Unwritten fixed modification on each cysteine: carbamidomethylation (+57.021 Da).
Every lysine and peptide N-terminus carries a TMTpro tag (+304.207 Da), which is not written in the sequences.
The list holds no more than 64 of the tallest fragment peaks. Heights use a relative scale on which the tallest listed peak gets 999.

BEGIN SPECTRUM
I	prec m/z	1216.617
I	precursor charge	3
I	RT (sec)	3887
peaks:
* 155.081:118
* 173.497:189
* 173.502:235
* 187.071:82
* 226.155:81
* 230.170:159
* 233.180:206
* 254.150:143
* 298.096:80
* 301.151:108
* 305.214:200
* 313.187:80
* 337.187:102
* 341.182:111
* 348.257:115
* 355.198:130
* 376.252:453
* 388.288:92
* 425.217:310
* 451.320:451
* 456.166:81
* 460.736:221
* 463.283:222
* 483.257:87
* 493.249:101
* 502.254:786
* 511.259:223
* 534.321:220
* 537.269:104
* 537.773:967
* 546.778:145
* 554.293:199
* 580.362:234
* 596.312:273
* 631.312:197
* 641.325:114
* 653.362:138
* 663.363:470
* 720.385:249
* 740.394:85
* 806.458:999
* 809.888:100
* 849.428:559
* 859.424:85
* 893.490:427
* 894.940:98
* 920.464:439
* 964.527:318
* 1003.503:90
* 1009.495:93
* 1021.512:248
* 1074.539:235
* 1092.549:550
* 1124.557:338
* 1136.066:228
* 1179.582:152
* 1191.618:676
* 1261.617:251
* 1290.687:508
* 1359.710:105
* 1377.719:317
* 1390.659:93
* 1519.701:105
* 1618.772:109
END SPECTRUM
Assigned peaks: y1 +K = 451.32, y2 +E = 580.36, y4 +PE = 806.46, y5 +S = 893.49, y6 +A = 964.53, y7 +C = 1124.56, y8 +H = 1261.62, y8++ = 631.31, y9 +E = 1390.66, y10 +E = 1519.70, y11 +V = 1618.77, y11++ = 809.89, y12++ +V = 859.42, y13++ +A = 894.94, y15++ +TQ = 1009.50, y18++ +PGV = 1136.07, y19++ +S = 1179.58, b1 +A = 376.25, b2 +S = 463.28, b3 +A = 534.32, b4 +E = 663.36, b5 +G = 720.39, b6 +E = 849.43, b7 +A = 920.46, b8 +T = 1021.51, b9 +A = 1092.55, b10 +V = 1191.62, b11 +V = 1290.69, b12 +S = 1377.72, b8-H2O = 1003.50, b9-H2O = 1074.54, b12-H2O = 1359.71, a1 = 348.26, int PG = 155.08, int EG = 187.07, int PGV = 254.15, int HC = 298.10, int TQA = 301.15, int VSPG = 341.18, int PGVT = 355.20, int HCAS = 456.17, int PGVTQ = 483.26, int PGVTQA = 554.29, tag ion = 305.21
Proposed peptides: {"ASAEGEATAVVSPGVTQAVVEEHCASPEEK": "very high, 99%"}
Modified residues: only the fixed ones
Backbone bonds with an ion: 25 of 29
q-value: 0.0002
From protein: Microtubule-associated protein 1B (Map1b, P15205)
Organism: Rattus norvegicus

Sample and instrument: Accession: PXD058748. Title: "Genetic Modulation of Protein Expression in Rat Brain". The biological material was derived from Rattus norvegicus. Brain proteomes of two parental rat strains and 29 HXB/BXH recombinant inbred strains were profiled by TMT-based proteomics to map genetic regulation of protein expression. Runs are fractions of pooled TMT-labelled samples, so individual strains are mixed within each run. Sample conditions: material: whole brain. Digestion protease: trypsin. Fragment spectra were generated by HCD and measured on Orbitrap Fusion.